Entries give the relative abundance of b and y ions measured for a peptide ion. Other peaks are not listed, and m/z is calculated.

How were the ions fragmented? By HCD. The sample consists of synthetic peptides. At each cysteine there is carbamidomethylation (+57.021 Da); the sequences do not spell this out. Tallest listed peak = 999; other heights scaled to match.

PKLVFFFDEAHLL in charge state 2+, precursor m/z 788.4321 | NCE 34
132.102 20 y1
226.155 999 b2
245.186 80 y2
339.239 889 b3
382.245 549 y3
438.307 280 b4
453.282 180 y4
582.325 110 y5
585.376 100 b5
666.343 100 b11 2+
697.352 90 y6
722.885 20 b12 2+
732.444 80 b6
739.906 20 y12 2+
844.420 150 y7
879.513 50 b7
991.488 190 y8
1123.582 60 b9
1138.557 310 y9
1194.619 250 b10
1237.625 200 y10
1331.678 40 b11
1350.709 190 y11

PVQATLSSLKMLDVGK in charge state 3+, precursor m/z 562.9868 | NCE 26
147.113 70 y1
197.128 350 b2
204.134 80 y2
303.203 260 y3
325.187 160 b3
395.728 20 y7 2+
396.224 70 b4
418.230 20 y4
497.272 20 b5
531.314 20 y5
595.844 40 y11 2+
646.368 110 y12 2+
662.354 110 y6
681.887 380 y13 2+
692.879 180 b13 2+
697.388 20 b7
745.916 999 y14 2+
790.449 60 y7
795.450 360 y15 2+
990.565 20 y9
1077.597 80 y10
1291.729 10 y12

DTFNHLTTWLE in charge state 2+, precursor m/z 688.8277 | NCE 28
148.060 939 y1
217.082 70 b2
261.145 999 y2
447.224 110 y3
465.719 50 b8 2+
558.759 240 b9 2+
615.252 90 b5
728.336 250 b6
829.384 280 b7
930.432 509 b8
1116.511 659 b9
1229.595 160 b10

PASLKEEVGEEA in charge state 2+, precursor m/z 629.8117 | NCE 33
169.097 999 b2
219.098 465 y2
256.129 558 b3
348.140 70 y3
369.213 279 b4
378.200 93 b7 2+
405.162 93 y4
427.735 116 b8 2+
456.245 116 b9 2+
497.308 209 b5
504.230 93 y5
520.767 488 b10 2+
585.288 372 b11 2+
626.351 163 b6
755.393 465 b7
854.462 558 b8
890.410 163 y8
911.483 279 b9
1003.494 70 y9
1040.526 581 b10
1090.526 349 y10
1161.563 186 y11
1169.568 23 b11

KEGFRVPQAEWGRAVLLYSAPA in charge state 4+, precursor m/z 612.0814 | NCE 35
187.108 999 y2
258.145 30 y3
471.761 10 b8 2+
507.280 10 b9 2+
571.306 30 b15 3+
571.801 20 b10 2+
609.000 100 b16 3+
646.695 100 b17 3+
701.050 20 b18 3+
730.060 20 y20 3+
856.455 30 b15 2+
912.997 100 b16 2+
914.491 20 y17 2+
969.539 130 b17 2+
1051.071 30 b18 2+
1094.587 20 y20 2+

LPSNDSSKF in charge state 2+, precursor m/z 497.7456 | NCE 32
166.086 180 y1
211.144 100 b2
294.181 80 y2
298.176 10 b3
381.213 30 y3
441.204 999 y8 2+
468.245 80 y4
527.246 30 b5
583.272 60 y5
697.315 120 y6
701.310 20 b7
784.347 490 y7
829.405 40 b8
881.400 410 y8

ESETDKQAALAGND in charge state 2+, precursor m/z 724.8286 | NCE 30
134.045 176 y1
217.082 206 b2
248.088 999 y2
305.109 676 y3
346.124 118 b3
376.146 911 y4
445.199 147 b8 2+
480.717 294 b9 2+
489.230 323 y5
537.259 176 b10 2+
562.199 88 b5
572.778 59 b11 2+
601.288 147 b12 2+
631.305 59 y7
690.294 88 b6
818.353 176 b7
887.458 147 y9
889.390 353 b8
960.427 705 b9
1002.485 176 y10
1073.511 617 b10
1103.533 176 y11
1144.548 323 b11
1201.570 118 b12

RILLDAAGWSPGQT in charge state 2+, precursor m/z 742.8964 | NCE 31
120.066 30 y1
248.124 90 y2
270.192 20 b2
305.146 40 y3
383.277 30 b3
402.198 849 y4
489.230 230 y5
496.361 30 b4
590.827 20 b11 2+
611.388 170 b5
682.425 60 b6
753.462 100 b7
810.483 140 b8
996.562 320 b9
1083.595 999 b10
1237.669 100 b12